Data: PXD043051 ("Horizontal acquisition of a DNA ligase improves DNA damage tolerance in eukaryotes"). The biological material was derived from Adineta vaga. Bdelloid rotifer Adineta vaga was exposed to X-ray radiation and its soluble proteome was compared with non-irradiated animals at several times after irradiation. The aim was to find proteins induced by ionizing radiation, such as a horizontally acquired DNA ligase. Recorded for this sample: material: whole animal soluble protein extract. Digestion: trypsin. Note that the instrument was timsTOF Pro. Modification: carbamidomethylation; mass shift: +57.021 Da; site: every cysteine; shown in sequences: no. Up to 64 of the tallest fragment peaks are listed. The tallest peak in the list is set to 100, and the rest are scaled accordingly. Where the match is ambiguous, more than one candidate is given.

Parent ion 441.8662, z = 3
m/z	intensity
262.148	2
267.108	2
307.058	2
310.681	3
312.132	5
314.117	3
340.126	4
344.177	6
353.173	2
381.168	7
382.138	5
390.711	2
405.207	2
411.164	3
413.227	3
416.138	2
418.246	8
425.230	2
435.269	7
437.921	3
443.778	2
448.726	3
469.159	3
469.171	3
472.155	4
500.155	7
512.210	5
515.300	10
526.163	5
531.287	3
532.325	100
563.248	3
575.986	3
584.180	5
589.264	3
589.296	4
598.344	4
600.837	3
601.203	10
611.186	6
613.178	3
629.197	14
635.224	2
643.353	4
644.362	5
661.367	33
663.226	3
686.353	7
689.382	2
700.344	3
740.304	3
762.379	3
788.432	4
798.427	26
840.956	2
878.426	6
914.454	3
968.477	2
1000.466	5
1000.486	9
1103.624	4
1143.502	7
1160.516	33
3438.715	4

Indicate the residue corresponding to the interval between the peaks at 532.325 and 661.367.
With a residue mass of 129.043, glutamate (E) matches the gap of 129.042.

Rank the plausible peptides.
- YCSDHEPLFR [confident, 99%]

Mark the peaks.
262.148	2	?
267.108	2	HE internal
307.058	2	?
310.681	3	?
312.132	5	?
314.117	3	?
340.126	4	SDH internal
344.177	6	?
353.173	2	?
381.168	7	?
382.138	5	DHE internal
390.711	2	y6-18(2+)
405.207	2	?
411.164	3	?
413.227	3	?
416.138	2	?
418.246	8	y3-17
425.230	2	?
435.269	7	y3
437.921	3	?
443.778	2	?
448.726	3	?
469.159	3	?
469.171	3	SDHE internal
472.155	4	?
500.155	7	CSDH internal
512.210	5	?
515.300	10	y4-17
526.163	5	b4
531.287	3	?
532.325	100	y4
563.248	3	?
575.986	3	?
584.180	5	?
589.264	3	?
589.296	4	?
598.344	4	?
600.837	3	?
601.203	10	?
611.186	6	?
613.178	3	?
629.197	14	?
635.224	2	a5
643.353	4	y5-18
644.362	5	?
661.367	33	y5
663.226	3	b5
686.353	7	?
689.382	2	?
700.344	3	?
740.304	3	?
762.379	3	?
788.432	4	?
798.427	26	y6
840.956	2	?
878.426	6	?
914.454	3	?
968.477	2	?
1000.466	5	?
1000.486	9	y8
1103.624	4	?
1143.502	7	?
1160.516	33	y9
3438.715	4	?

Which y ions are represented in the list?
y3, y4, y5, y6, y8 and y9.